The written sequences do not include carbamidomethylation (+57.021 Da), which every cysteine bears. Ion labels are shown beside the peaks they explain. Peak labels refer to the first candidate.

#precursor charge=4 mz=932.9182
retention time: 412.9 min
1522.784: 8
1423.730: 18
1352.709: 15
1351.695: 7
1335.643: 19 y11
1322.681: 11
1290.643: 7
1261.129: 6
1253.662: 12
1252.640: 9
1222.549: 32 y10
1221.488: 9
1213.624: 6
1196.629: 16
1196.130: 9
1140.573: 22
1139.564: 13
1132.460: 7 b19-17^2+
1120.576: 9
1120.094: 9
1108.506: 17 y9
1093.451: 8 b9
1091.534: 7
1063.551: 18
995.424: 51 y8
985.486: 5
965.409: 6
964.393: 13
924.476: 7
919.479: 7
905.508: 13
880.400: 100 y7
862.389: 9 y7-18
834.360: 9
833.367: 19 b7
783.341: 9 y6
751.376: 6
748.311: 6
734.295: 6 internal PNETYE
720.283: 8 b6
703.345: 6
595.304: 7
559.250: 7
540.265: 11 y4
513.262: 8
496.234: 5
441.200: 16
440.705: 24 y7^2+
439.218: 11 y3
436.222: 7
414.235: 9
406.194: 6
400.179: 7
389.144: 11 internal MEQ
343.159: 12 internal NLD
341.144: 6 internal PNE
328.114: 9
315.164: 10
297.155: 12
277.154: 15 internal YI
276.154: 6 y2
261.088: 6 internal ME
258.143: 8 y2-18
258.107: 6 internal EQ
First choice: MKEESDIMEQMYGSYIDETILNLDPNETYEK
How sure: 0.90
Other candidates: none in contention
Modified residues: none
Molecular formula: C160H246N36O60S3
Mass error: -0.8 ppm
Share of listed intensity explained: 50%
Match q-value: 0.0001
Protein match: MAGUK p55 subfamily member 2 (TRIADDRAFT_63748, B3RRY4)
Residues: 506-536
Measured neutral mass: 3727.644 Da

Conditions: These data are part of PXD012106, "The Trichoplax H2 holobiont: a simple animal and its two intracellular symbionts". This sample is of Trichoplax sp. H2 origin. Conditions of this sample: material: whole animals. Proteolysis was carried out with trypsin. The fragmentation method was HCD, and the measurements were made on Q Exactive.